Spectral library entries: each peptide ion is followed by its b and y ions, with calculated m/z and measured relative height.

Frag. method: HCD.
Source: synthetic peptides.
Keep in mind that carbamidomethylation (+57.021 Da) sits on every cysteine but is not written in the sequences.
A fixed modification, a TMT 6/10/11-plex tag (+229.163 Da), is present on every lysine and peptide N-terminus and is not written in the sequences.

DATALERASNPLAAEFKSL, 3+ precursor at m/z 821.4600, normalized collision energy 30
345.197 <100.0%> = b(1)
770.420 <86.7%> = b(13)++
629.833 <83.3%> = b(10)++
870.460 <75.0%> = b(15)++
723.460 <61.7%> = y(4)
734.901 <61.7%> = b(12)++
923.540 <58.3%> = y(6)
493.777 <51.7%> = b(7)++
994.577 <48.3%> = y(7)
816.967 <46.7%> = y(13)++
805.939 <45.0%> = b(14)++
1059.591 <45.0%> = y(18)++
416.234 <43.3%> = b(2)
576.392 <40.0%> = y(3)
1204.714 <35.0%> = y(9)
678.359 <33.3%> = b(11)++
701.403 <33.3%> = b(5)
852.503 <33.3%> = y(5)
588.319 <30.0%> = b(4)
830.446 <30.0%> = b(6)
602.861 <26.7%> = y(9)++
517.282 <20.0%> = b(3)
572.812 <16.7%> = b(9)++
1144.616 <16.7%> = b(9)
943.994 <15.0%> = b(16)++
1024.073 <13.3%> = y(17)++
973.549 <11.7%> = y(16)++
529.296 <10.0%> = b(8)++
938.031 <10.0%> = y(15)++
1107.661 <8.3%> = y(8)
881.488 <6.7%> = y(14)++
986.547 <6.7%> = b(7)
1258.659 <6.7%> = b(10)
132.102 <5.0%> = y(1)
219.134 <5.0%> = y(2)
659.882 <5.0%> = y(10)++

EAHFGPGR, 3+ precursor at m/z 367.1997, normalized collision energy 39
359.213 <100.0%> = b(1)
430.250 <91.0%> = b(2)
386.215 <59.0%> = y(4)
175.119 <26.0%> = y(1)
533.283 <23.0%> = y(5)
329.193 <21.0%> = y(3)
567.309 <12.0%> = b(3)
284.158 <8.0%> = b(3)++
232.140 <7.0%> = y(2)
165.100 <5.0%> = y(3)++
335.675 <2.0%> = y(6)++

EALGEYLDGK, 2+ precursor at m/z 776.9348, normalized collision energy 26
433.297 <100.0%> = y(2)
1120.572 <73.0%> = b(8)
543.334 <22.0%> = b(3)
1010.536 <20.0%> = y(7)
359.213 <18.0%> = b(1)
729.398 <18.0%> = b(5)
430.250 <15.0%> = b(2)
824.472 <15.0%> = y(5)
1194.657 <12.0%> = y(9)
548.324 <10.0%> = y(3)
892.461 <9.0%> = b(6)
1123.620 <9.0%> = y(8)
661.408 <8.0%> = y(4)
1005.545 <8.0%> = b(7)
600.355 <6.0%> = b(4)
953.514 <5.0%> = y(6)
376.276 <3.0%> = y(1)
1177.594 <2.0%> = b(9)

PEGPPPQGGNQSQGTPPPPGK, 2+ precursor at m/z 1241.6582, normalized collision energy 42
627.403 <100.0%> = y(4)
724.456 <46.0%> = y(5)
513.287 <43.0%> = b(3)
530.350 <41.0%> = y(3)
456.266 <34.0%> = b(2)
821.508 <34.0%> = y(6)
610.340 <28.0%> = b(4)
932.504 <16.0%> = b(7)
376.276 <10.0%> = y(1)
433.297 <10.0%> = y(2)
989.525 <6.0%> = b(8)
1160.590 <6.0%> = b(10)
707.393 <5.0%> = b(5)
1046.547 <5.0%> = b(9)
327.223 <2.0%> = b(1)
1288.648 <2.0%> = b(11)
1375.680 <1.0%> = b(12)

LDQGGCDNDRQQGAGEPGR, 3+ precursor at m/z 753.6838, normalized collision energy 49
329.193 <100.0%> = y(3)
175.119 <65.0%> = y(1)
458.281 <62.0%> = b(2)
343.254 <20.0%> = b(1)
643.316 <19.0%> = y(7)
700.383 <17.0%> = b(5)
586.340 <13.0%> = b(3)
515.257 <10.0%> = y(5)
975.440 <9.0%> = b(7)
232.140 <8.0%> = y(2)
771.374 <8.0%> = y(8)
899.433 <8.0%> = y(9)
528.271 <5.0%> = y(10)++
1204.510 <5.0%> = b(9)
860.413 <3.0%> = b(6)
642.806 <2.0%> = y(12)++
1089.483 <2.0%> = b(8)
837.379 <1.0%> = b(13)++
901.408 <1.0%> = b(15)++

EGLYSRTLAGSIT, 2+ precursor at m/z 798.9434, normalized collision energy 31
682.872 <100.0%> = b(11)++
739.414 <88.0%> = b(12)++
359.213 <35.0%> = b(1)
1238.674 <19.0%> = y(12)
529.318 <18.0%> = b(3)
610.845 <18.0%> = b(9)++
692.382 <15.0%> = b(4)
639.356 <13.0%> = b(10)++
468.261 <12.0%> = b(6)++
416.234 <10.0%> = b(2)
575.327 <10.0%> = b(8)++
233.150 <9.0%> = y(2)
1068.568 <8.0%> = y(10)
518.785 <7.0%> = b(7)++
779.414 <6.0%> = b(5)
905.505 <6.0%> = y(9)
561.324 <5.0%> = y(6)
1364.737 <5.0%> = b(11)
1220.684 <4.0%> = b(9)
120.066 <3.0%> = y(1)
818.473 <3.0%> = y(8)
1181.652 <3.0%> = y(11)
448.240 <2.0%> = y(5)
1277.705 <2.0%> = b(10)
935.515 <1.0%> = b(6)
1149.646 <1.0%> = b(8)

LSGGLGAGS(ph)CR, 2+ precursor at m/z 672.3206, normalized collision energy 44
175.119 <100.0%> = y(1)
544.329 <70.0%> = b(4)
343.254 <63.0%> = b(1)
714.435 <52.0%> = b(6)
335.150 <32.0%> = y(2)
657.413 <27.0%> = b(5)
430.286 <26.0%> = b(2)
487.308 <22.0%> = b(3)
785.472 <14.0%> = b(7)
842.493 <3.0%> = b(8)